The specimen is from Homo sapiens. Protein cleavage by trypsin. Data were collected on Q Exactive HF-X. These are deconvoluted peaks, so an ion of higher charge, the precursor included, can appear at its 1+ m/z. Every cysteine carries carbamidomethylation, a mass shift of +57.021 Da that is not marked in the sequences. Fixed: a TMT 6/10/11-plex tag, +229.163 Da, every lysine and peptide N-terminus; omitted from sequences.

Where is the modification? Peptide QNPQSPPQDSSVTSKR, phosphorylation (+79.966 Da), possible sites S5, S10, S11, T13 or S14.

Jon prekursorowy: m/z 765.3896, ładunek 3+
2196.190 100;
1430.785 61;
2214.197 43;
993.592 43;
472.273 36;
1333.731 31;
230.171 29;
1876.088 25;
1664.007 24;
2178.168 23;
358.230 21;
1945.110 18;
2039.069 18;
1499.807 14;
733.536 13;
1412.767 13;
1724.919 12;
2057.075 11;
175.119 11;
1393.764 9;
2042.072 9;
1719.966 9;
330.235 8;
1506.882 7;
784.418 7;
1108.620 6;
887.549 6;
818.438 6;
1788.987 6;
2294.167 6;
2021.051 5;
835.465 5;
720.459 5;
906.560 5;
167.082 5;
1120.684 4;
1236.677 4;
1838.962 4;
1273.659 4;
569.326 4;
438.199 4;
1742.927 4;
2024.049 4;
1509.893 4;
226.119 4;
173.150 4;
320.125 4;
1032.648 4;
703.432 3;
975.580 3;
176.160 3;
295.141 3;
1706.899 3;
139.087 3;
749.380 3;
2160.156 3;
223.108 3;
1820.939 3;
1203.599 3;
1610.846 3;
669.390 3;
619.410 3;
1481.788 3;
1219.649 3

Fits S5, not S10: y7 at 993.592, y10 at 1333.731 and y11 at 1430.785. Putting the modification on S5 matches y7 at 993.592, y10 at 1333.731 and y11 at 1430.785; putting it on S11 does not. The fragment evidence, y7 at 993.592, y10 at 1333.731 and y11 at 1430.785, agrees with S5 but not with T13. The site of modification is S5; the peptide is QNPQS[+79.9663]PPQDSSVTSKR.

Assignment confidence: 99%
Ions assigned: 175.119 y1; 230.171 cleaved tag; 330.235 a1; 358.230 b1; 438.199 int(PPQD); 472.273 b2; 569.326 b3; 619.410 y3; 703.432 y4-NH3; 720.459 y4; 906.560 y6; 975.580 y7-H2O; 993.592 y7; 1108.620 y8; 1203.599 b9-H3PO4; 1219.649 y9-NH3; 1236.677 y9; 1333.731 y10; 1412.767 y11-H2O; 1430.785 y11; 1499.807 y12-H3PO4; 1724.919 y14-H3PO4; 1838.962 y15-H3PO4; 2294.167 parent